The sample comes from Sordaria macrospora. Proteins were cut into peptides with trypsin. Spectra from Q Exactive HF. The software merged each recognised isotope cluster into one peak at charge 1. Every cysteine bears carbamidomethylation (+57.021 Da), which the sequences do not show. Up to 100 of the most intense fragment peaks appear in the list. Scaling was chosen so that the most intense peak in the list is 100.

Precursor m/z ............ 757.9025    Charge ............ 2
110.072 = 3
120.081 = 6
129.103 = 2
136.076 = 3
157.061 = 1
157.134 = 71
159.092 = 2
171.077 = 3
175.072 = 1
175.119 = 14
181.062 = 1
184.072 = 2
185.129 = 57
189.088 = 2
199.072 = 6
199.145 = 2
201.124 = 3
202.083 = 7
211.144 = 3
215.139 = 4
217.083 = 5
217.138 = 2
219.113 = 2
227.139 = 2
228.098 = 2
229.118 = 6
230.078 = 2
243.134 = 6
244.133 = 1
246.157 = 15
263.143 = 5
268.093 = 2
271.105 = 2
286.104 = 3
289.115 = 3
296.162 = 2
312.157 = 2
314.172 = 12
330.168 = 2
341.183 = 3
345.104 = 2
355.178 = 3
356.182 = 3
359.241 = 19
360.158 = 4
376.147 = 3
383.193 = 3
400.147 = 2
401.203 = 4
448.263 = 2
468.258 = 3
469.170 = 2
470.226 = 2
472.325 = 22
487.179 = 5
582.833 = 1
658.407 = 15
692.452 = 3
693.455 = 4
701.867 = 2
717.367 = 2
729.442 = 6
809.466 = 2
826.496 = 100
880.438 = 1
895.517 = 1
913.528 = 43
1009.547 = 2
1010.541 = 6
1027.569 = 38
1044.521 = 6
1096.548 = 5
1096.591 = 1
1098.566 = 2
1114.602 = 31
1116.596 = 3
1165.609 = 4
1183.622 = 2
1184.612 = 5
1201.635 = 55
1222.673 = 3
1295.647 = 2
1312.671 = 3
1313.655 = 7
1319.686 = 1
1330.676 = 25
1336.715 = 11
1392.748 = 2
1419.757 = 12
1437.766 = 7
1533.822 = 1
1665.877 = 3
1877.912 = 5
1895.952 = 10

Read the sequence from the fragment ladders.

The neutral mass calculated from the precursor m/z 757.9025 and charge 2+ is 1513.790 Da.

y ladder, read from the C-terminal end, beginning with water plus a proton (19.018):
y1 175.119: +156.101 = R
y2 246.157: +71.038 = A
y3 359.241: +113.084 = L/I
y4 472.325: +113.084 = L/I
y5 658.407: +186.082 = W
y6 729.442: +71.035 = A
y7 826.496: +97.054 = P
y8 913.528: +87.032 = S
y9 1027.569: +114.041 = N
y10 1114.602: +87.033 = S
y11 1201.635: +87.033 = S
y12 1330.676: +129.041 = E
From the final y ion to the whole peptide (MH+): 184.12 = tentatively A + L/I, order unknown

Series: b; read from: N-terminus; start: a proton (1.007):
b2 185.129: +184.122 = tentatively A + L/I, order unknown
b3 314.172: +129.043 = E
b4 401.203: +87.031 = S

What the steps support is [gap 184.122]ESSNSPAWLLAR; they leave the rest open. L stands for leucine or isoleucine, which have the same mass.

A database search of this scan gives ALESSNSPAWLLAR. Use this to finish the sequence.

AL accounts for the 184.122 gap (calc. 184.121).
The whole peptide comes to 1513.789 Da, against 1513.790 measured.

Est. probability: 99%
What each peak is: 157.061 int SS-18, 157.134 a2, 159.092 imm(W), 175.072 int SS, 175.119 y1, 184.072 int SN-18, 185.129 b2, 189.088 int ES-28, 199.072 int ES-18, 202.083 int SN, 215.139 int LE-28, 217.083 int ES, 243.134 int LE, 246.157 y2, 271.105 int SSN-18, 289.115 int SSN, 296.162 b3-18, 312.157 int LES-18, 314.172 b3, 330.168 int LES, 355.178 int PAW, 359.241 y3, 376.147 int SSNS, 383.193 b4-18, 401.203 b4, 448.263 y8-18^2+, 468.258 int PAWL, 470.226 b5-18, 472.325 y4, 658.407 y5, 729.442 y6, 809.466 y7-17, 826.496 y7, 895.517 y8-18, 913.528 y8, 1010.541 y9-17, 1027.569 y9, 1096.591 y10-18, 1114.602 y10, 1183.622 y11-18, 1184.612 y11-17, 1201.635 y11, 1312.671 y12-18, 1313.655 y12-17, 1330.676 y12